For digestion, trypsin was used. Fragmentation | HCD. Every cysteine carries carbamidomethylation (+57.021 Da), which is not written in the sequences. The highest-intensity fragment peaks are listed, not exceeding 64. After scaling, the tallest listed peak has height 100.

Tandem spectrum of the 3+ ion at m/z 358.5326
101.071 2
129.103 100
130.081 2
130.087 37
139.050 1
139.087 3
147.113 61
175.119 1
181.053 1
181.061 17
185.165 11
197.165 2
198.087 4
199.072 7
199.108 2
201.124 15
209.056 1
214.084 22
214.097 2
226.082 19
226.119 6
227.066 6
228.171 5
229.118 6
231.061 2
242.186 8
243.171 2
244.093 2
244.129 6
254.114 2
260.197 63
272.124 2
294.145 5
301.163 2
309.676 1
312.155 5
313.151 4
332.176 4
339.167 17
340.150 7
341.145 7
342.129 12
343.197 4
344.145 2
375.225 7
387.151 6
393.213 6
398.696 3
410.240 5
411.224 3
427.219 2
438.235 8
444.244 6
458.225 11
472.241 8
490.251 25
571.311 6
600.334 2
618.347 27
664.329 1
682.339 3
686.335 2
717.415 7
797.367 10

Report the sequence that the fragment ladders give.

Precursor neutral mass is 1072.576 Da (m/z 358.5326, charge state 3+).

From a start of water plus a proton (19.018), the y ions read from the C-terminal end:
y1 147.113: +128.095 = K
y2 260.197: +113.084 = L/I
y3 375.225: +115.028 = D
y4 490.251: +115.026 = D
y5 618.347: +128.096 = K
y6 717.415: +99.068 = V
The last y ion falls 356.17 short of MH+, which corresponds to unidentified residues

That gives [356.17]VKDDLK; these steps do not settle the rest. I and L are not distinguished.

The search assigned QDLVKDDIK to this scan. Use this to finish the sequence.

356.17: QDL, 356.170 by calculation
Its calculated mass is 1072.576 Da, and the precursor gives 1072.576.

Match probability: 99%
Fragment annotation:
ion	m/z
y1	147.11
y2	260.20
y3	375.23
y4	490.25
y5	618.35
y5²⁺	309.68
y6	717.42
b2	244.09
y1-H2O	129.10
y1-NH3	130.09
y2-H2O	242.19
y2-NH3	243.17
y4-H2O	472.24
y5-H2O	600.33
y5-NH3²⁺	301.16
b2-H2O	226.08
b2-NH3	227.07
b3-H2O	339.17
b3-NH3	340.15
b4-H2O	438.24
b6-NH3	682.34
b7-NH3	797.37
b7-H2O²⁺	398.70
a1	101.07
DL-CO internal	201.12
VK internal	228.17
DL internal	229.12
DD internal	231.06
KD internal	244.13
VKD internal	343.20
DDI internal	344.15
VKDD internal	458.23